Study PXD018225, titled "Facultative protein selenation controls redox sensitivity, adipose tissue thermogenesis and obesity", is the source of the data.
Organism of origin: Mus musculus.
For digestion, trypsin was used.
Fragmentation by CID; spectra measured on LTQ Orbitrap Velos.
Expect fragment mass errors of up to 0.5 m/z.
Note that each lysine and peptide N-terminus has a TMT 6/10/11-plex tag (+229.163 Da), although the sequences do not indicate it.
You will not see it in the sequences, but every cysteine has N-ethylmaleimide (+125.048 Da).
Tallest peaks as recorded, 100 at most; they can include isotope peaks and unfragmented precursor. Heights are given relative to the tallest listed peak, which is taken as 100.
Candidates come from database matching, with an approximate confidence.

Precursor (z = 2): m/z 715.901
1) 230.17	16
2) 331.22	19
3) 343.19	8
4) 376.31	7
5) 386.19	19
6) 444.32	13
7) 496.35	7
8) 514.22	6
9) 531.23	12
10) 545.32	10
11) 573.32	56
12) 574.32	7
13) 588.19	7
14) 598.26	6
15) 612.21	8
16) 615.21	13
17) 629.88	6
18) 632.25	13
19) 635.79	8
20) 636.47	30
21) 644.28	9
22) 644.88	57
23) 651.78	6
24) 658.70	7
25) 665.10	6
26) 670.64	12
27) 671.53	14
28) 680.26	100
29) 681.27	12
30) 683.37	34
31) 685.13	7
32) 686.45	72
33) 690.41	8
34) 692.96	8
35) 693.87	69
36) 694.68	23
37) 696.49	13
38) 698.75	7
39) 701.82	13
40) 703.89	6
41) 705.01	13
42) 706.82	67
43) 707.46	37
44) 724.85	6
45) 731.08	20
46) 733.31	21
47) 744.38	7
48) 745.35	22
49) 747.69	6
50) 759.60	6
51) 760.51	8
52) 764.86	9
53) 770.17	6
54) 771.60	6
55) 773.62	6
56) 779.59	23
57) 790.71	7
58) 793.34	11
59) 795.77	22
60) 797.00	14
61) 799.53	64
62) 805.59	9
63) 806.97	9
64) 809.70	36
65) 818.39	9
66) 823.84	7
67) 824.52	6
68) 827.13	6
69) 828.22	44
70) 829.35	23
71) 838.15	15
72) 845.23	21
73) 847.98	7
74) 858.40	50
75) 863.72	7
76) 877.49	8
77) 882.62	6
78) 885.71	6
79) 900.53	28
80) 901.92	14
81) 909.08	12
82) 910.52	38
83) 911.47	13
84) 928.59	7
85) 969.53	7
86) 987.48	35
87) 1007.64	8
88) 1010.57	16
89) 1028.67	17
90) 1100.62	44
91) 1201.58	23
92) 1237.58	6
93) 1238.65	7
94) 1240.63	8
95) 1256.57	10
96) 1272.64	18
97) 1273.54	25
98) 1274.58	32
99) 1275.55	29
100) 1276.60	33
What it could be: {"TLELLTQCR": "very strong, 99%"}
Theoretical neutral mass: 1429.7802 Da
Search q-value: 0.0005
From protein: Mitochondrial inner membrane m-AAA protease component AFG3L1 (Afg3l1, Q920A7)
Position in protein: 704-712
Taxon: Mus musculus
Neutral mass: 1429.787 Da
Order not fixed by the main ion series: none
Peak identities: 331.22 (b1), 444.32 (b2), 514.22 (y3-NH3), 531.23 (y3), 545.32 (a3), 573.32 (b3), 574.32 (b3 M+1), 615.21 (y4-NH3), 632.25 (y4), 686.45 (b4), 706.82 (precursor-H2O 2+), 745.35 (y5), 771.60 (a5), 799.53 (b5), 858.40 (y6), 882.62 (b6-H2O), 900.53 (b6), 969.53 (y7-H2O), 987.48 (y7), 1010.57 (b7-H2O), 1028.67 (b7), 1100.62 (y8), 1238.65 (b8-H2O), 1256.57 (b8)